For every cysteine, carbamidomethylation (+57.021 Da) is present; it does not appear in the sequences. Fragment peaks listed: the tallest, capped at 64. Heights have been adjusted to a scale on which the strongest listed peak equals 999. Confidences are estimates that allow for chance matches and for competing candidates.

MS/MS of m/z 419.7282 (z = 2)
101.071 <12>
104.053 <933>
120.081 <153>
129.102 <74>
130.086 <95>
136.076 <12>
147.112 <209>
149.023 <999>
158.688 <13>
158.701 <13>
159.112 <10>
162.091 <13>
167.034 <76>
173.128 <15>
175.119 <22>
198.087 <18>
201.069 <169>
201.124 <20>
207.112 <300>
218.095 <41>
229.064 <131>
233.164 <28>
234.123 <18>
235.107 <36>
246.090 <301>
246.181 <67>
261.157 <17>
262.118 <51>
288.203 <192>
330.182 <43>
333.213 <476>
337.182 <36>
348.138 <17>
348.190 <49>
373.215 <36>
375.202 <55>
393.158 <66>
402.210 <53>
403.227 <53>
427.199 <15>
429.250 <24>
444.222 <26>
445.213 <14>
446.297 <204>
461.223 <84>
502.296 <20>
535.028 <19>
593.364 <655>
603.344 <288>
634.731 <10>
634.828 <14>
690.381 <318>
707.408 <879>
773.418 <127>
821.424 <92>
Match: MNFISVK
Posterior probability: 0.99
Other contenders: none close
Mods: none
Precursor error: -0.0 ppm
Organism: Homo sapiens
Marked peaks: imm. M 104.053, imm. F 120.081, y1-H2O 129.102, y1-NH3 130.086, y1 147.112, internal IS-CO 173.128, internal IS 201.124, a2 218.095, b2-NH3 229.064, internal NF-CO 234.123, b2 246.090, y2 246.181, internal NF 262.118, internal FIS-H2O 330.182, y3 333.213, internal FIS 348.190, internal NFI 375.202, b3 393.158, y4 446.297, y5 593.364, y6-NH3 690.381, y6 707.408

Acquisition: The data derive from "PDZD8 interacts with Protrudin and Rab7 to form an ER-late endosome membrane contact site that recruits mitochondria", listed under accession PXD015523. Species: Homo sapiens. Experimental condition: strain: HCT116; material: cells; treatment: DSP crosslinking; extract: immunoprecipitation, on-bead tryptic digest. Digestion was done with trypsin. The experiment used Q Exactive Plus as its mass spectrometer. Peaks come from MaxQuant's processed lists, in which most multiply charged fragments are given as 1+.